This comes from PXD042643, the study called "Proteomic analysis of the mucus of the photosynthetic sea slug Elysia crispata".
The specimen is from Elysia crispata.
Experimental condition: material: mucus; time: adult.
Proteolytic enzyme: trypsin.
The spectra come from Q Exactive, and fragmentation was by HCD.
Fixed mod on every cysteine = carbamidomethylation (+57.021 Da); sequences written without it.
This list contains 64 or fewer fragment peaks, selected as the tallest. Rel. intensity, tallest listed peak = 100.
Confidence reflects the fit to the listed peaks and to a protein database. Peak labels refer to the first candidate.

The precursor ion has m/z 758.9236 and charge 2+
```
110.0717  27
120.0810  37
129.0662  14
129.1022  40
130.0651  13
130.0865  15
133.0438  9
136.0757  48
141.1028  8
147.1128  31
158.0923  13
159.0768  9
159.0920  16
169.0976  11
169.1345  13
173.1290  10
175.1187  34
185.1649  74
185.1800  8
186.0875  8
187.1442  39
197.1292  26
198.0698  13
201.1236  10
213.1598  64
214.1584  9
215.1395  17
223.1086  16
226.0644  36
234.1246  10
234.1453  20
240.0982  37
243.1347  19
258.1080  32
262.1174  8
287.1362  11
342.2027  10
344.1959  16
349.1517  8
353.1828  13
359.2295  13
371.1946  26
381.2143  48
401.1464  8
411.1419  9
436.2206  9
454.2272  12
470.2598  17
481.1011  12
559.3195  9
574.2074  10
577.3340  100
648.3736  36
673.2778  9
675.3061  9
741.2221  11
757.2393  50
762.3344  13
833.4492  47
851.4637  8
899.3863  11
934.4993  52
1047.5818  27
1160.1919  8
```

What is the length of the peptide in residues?
The peptide is 14 residues long.

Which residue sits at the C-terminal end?
Lysine [K].

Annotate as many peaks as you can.
y1 +K 147.1128, y2 +S 234.1453, y3 +F 381.2143, y5 +PV 577.3340, y6 +A 648.3736, y8 +GQ 833.4492, y9 +T 934.4993, y10 +L 1047.5818, b2 +VL 213.1598, b3 +E 342.2027, b4 +Q 470.2598, y1-H2O 129.1022, y1-NH3 130.0865, y5-H2O 559.3195, b8-H2O 851.4637, a2 185.1649, internal AP-CO 141.1028, internal GQ-CO 158.0923, internal TG 159.0768, internal AP 169.0976, internal PV-CO 169.1345, internal GQ 186.0875, internal LT-CO 187.1442, internal PV 197.1292, internal LT 215.1395, internal EQ-H2O 240.0982, internal LE 243.1347, internal EQ 258.1080, internal TGQ 287.1362, internal PVF 344.1959, internal LEQ-H2O 353.1828, internal LEQ 371.1946, immonium F 120.0810

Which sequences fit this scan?
VLEQLTGQAPVFSK
Confidence in the match: 99%

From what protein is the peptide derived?
60S ribosomal protein L11 (RRG08_055003, A0AAE0XRN5), residues 28 to 41.

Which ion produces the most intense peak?
m/z: 577.3340 | Ion: y5 | Description: the last 5 residues (PVFSK), charge 1+

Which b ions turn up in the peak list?
b2, b3 and b4.